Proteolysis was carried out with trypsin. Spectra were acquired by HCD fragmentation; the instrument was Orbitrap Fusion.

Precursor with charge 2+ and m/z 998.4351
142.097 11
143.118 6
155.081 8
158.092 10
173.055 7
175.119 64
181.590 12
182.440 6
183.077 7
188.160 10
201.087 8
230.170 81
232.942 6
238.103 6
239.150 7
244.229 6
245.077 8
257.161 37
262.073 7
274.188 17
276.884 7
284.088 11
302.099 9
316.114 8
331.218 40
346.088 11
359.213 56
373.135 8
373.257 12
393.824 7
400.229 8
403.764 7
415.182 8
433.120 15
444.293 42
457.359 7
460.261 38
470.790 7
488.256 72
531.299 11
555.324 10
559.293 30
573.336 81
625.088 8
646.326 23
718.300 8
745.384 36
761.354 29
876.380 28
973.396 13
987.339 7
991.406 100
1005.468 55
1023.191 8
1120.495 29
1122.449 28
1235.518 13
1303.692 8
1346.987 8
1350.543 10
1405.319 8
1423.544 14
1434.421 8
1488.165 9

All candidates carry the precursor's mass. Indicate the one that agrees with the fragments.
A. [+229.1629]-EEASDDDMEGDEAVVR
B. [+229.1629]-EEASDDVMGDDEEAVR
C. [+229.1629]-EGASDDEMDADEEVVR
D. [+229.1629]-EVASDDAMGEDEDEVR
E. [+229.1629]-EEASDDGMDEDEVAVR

[+229.1629]-EEASDDDMEGDEAVVR (A). Matched b and y ions: 19 for A, 11 for B, 4 for C, 3 for D and 14 for E.

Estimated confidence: confident, 99%
Explained peaks: y1-17 (158.092), int. GD (173.055), y1 (175.119), int. EA-18 (183.077), int. EA (201.087), cleaved tag (230.170), int. DE (245.077), y2-17 (257.161), y2 (274.188), int. EGD-18 (284.088), int. EGD (302.099), int. DEA (316.114), a1 (331.218), int. DDD (346.088), b1 (359.213), int. GDEA (373.135), y3 (373.257), int. DEAV (415.182), int. SDDD (433.120), y4 (444.293), a2 (460.261), b2 (488.256), a3 (531.299), y5-18 (555.324), b3 (559.293), y5 (573.336), b4 (646.326), y7 (745.384), b5 (761.354), b6 (876.380), b7-18 (973.396), b7 (991.406), y9 (1005.468), y10 (1120.495), b8 (1122.449), y11 (1235.518), y12 (1350.543), b11 (1423.544)